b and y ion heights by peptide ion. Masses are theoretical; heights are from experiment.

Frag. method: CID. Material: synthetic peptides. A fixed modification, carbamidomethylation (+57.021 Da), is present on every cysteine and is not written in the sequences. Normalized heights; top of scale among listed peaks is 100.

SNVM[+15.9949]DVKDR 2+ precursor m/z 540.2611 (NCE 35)
> (175.119 : 27) y1
> (202.082 : 23) b2
> (290.146 : 27) y2
> (301.151 : 36) b3
> (390.189 : 23) y6(2+)
> (418.241 : 23) y3
> (439.724 : 73) y7(2+)
> (448.186 : 23) b4
> (496.745 : 18) y8(2+)
> (517.309 : 100) y4
> (563.213 : 14) b5
> (632.336 : 59) y5
> (662.281 : 32) b6
> (779.372 : 41) y6
> (878.440 : 18) y7
> (905.403 : 50) b8

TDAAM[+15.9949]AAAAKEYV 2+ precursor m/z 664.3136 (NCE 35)
> (217.082 : 2) b2
> (281.150 : 15) y2
> (288.119 : 3) b3
> (359.156 : 2) b4
> (410.192 : 3) y3
> (459.721 : 2) b10(2+)
> (506.192 : 5) b5
> (520.758 : 4) y10(2+)
> (524.242 : 28) b11(2+)
> (538.287 : 33) y4
> (556.276 : 2) y11(2+)
> (577.229 : 6) b6
> (605.774 : 100) b12(2+)
> (609.324 : 21) y5
> (648.266 : 12) b7
> (680.361 : 20) y6
> (719.303 : 12) b8
> (751.398 : 16) y7
> (790.340 : 25) b9
> (822.436 : 14) y8
> (918.435 : 11) b10
> (969.471 : 10) y9
> (1040.508 : 4) y10
> (1047.478 : 56) b11
> (1111.545 : 3) y11
> (1210.541 : 6) b12

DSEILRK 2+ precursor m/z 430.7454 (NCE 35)
> (147.113 : 4) y1
> (203.066 : 6) b2
> (265.195 : 7) y4(2+)
> (303.214 : 11) y2
> (329.716 : 11) y5(2+)
> (332.109 : 13) b3
> (357.693 : 2) b6(2+)
> (373.232 : 100) y6(2+)
> (416.298 : 33) y3
> (445.193 : 4) b4
> (529.382 : 39) y4
> (558.277 : 1) b5
> (658.425 : 19) y5
> (714.378 : 13) b6

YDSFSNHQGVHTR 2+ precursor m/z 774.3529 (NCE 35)
> (276.167 : 4) y2
> (279.098 : 2) b2
> (366.130 : 3) b3
> (413.226 : 21) y3
> (474.742 : 2) y8(2+)
> (512.294 : 4) y4
> (513.198 : 2) b4
> (518.710 : 6) b9(2+)
> (569.315 : 31) y5
> (591.792 : 5) y10(2+)
> (600.230 : 2) b5
> (635.308 : 100) y11(2+)
> (636.773 : 1) b11(2+)
> (692.821 : 4) y12(2+)
> (697.374 : 26) y6
> (714.273 : 1) b6
> (834.433 : 23) y7
> (851.332 : 14) b7
> (948.476 : 9) y8
> (979.390 : 13) b8
> (1035.508 : 13) y9
> (1036.412 : 9) b9
> (1135.480 : 15) b10
> (1272.539 : 6) b11
> (1373.587 : 3) b12

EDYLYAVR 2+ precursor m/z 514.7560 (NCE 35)
> (175.119 : 23) y1
> (245.077 : 4) b2
> (274.187 : 35) y2
> (311.190 : 6) y5(2+)
> (345.224 : 73) y3
> (392.721 : 8) y6(2+)
> (408.140 : 23) b3
> (450.235 : 18) y7(2+)
> (508.288 : 100) y4
> (521.224 : 2) b4
> (621.372 : 19) y5
> (684.288 : 9) b5
> (755.325 : 12) b6
> (784.435 : 10) y6
> (854.393 : 8) b7
> (899.462 : 4) y7

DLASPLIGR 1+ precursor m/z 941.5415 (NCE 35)
> (555.361 : 7) y5
> (597.324 : 3) b6
> (642.393 : 3) y6
> (710.408 : 2) b7
> (713.430 : 3) y7
> (826.515 : 100) y8

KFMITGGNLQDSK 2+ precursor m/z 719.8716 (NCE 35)
> (234.145 : 11) y2
> (276.171 : 11) b2
> (339.686 : 6) b6(2+)
> (349.172 : 11) y3
> (381.193 : 3) y7(2+)
> (407.211 : 14) b3
> (409.704 : 3) y8(2+)
> (425.218 : 11) b8(2+)
> (460.228 : 14) y9(2+)
> (477.230 : 14) y4
> (481.760 : 6) b9(2+)
> (520.295 : 33) b4
> (582.290 : 14) y11(2+)
> (590.314 : 25) y5
> (603.303 : 22) b11(2+)
> (621.343 : 22) b5
> (646.819 : 42) b12(2+)
> (655.824 : 100) y12(2+)
> (678.364 : 25) b6
> (704.357 : 17) y6
> (761.379 : 14) y7
> (818.400 : 53) y8
> (849.429 : 11) b8
> (919.448 : 78) y9
> (962.513 : 8) b9
> (1032.532 : 31) y10
> (1090.571 : 28) b10
> (1163.573 : 47) y11
> (1205.598 : 50) b11
> (1292.630 : 19) b12
> (1310.641 : 42) y12

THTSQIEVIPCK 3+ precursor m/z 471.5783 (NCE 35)
> (147.113 : 2) y1
> (239.114 : 1) b2
> (259.144 : 5) y4(2+)
> (278.130 : 3) b5(2+)
> (308.678 : 9) y5(2+)
> (334.672 : 21) b6(2+)
> (340.162 : 1) b3
> (373.199 : 14) y6(2+)
> (399.193 : 74) b7(2+)
> (404.196 : 100) y3
> (427.194 : 2) b4
> (429.741 : 13) y7(2+)
> (448.727 : 83) b8(2+)
> (505.269 : 90) b9(2+)
> (517.280 : 38) y4
> (537.287 : 3) y9(2+)
> (553.796 : 1) b10(2+)
> (555.252 : 23) b5
> (616.349 : 70) y5
> (633.811 : 7) b11(2+)
> (668.336 : 20) b6
> (745.391 : 21) y6
> (797.379 : 17) b7
> (896.447 : 19) b8

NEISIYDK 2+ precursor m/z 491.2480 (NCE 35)
> (244.093 : 46) b2
> (262.140 : 5) y2
> (357.177 : 34) b3
> (369.705 : 2) y6(2+)
> (425.203 : 24) y3
> (434.227 : 8) y7(2+)
> (444.209 : 4) b4
> (538.287 : 7) y4
> (625.319 : 63) y5
> (720.356 : 3) b6
> (738.403 : 100) y6
> (867.446 : 2) y7

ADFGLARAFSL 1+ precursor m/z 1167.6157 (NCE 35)
> (731.383 : 3) b7
> (834.483 : 1) y8
> (949.489 : 1) b9
> (981.552 : 100) y9
> (1036.521 : 2) b10

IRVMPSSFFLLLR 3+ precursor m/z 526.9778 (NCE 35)
> (175.119 : 11) y1
> (185.134 : 2) b3(2+)
> (201.147 : 4) y3(2+)
> (250.654 : 4) b4(2+)
> (257.689 : 5) y4(2+)
> (270.192 : 2) b2
> (288.203 : 58) y2
> (299.181 : 2) b5(2+)
> (331.223 : 29) y5(2+)
> (342.697 : 7) b6(2+)
> (369.261 : 4) b3
> (386.213 : 9) b7(2+)
> (401.287 : 84) y3
> (404.758 : 22) y6(2+)
> (448.274 : 13) y7(2+)
> (459.747 : 38) b8(2+)
> (491.790 : 5) y8(2+)
> (500.301 : 18) b4
> (514.371 : 82) y4
> (533.281 : 15) b9(2+)
> (540.316 : 9) y9(2+)
> (589.823 : 100) b10(2+)
> (646.365 : 87) b11(2+)
> (655.370 : 2) y11(2+)
> (661.440 : 64) y5
> (684.386 : 11) b6
> (702.907 : 40) b12(2+)
> (733.421 : 5) y12(2+)
> (771.418 : 16) b7
> (808.508 : 11) y6
> (895.540 : 2) y7
> (918.487 : 20) b8
> (1065.555 : 5) b9

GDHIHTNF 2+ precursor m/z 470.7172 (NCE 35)
> (166.086 : 7) y1
> (280.129 : 16) y2
> (310.115 : 11) b3
> (331.156 : 4) b6(2+)
> (381.177 : 15) y3
> (384.693 : 52) y6(2+)
> (388.178 : 100) b7(2+)
> (423.199 : 15) b4
> (442.206 : 5) y7(2+)
> (518.236 : 10) y4
> (560.258 : 26) b5
> (631.320 : 15) y5
> (661.305 : 19) b6
> (768.379 : 3) y6
> (775.348 : 9) b7

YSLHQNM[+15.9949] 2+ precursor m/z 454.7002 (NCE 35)
> (166.053 : 40) y1
> (251.103 : 39) b2
> (280.096 : 30) y2
> (315.156 : 1) b5(2+)
> (329.652 : 2) y5(2+)
> (364.187 : 7) b3
> (372.177 : 22) b6(2+)
> (373.169 : 10) y6(2+)
> (408.155 : 24) y3
> (501.246 : 36) b4
> (545.214 : 30) y4
> (629.304 : 32) b5
> (658.298 : 75) y5
> (743.347 : 100) b6
> (745.330 : 44) y6

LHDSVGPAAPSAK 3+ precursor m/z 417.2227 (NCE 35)
> (201.621 : 2) y4(2+)
> (237.140 : 1) y5(2+)
> (305.182 : 5) y3
> (321.184 : 100) y7(2+)
> (349.695 : 79) y8(2+)
> (353.680 : 12) b7(2+)
> (366.177 : 2) b3
> (389.198 : 36) b8(2+)
> (402.235 : 34) y4
> (424.717 : 6) b9(2+)
> (473.272 : 22) y5
> (544.309 : 19) y6
> (552.278 : 28) b5
> (609.299 : 42) b6
> (641.362 : 9) y7
> (698.383 : 3) y8
> (777.389 : 2) b8
> (848.426 : 1) b9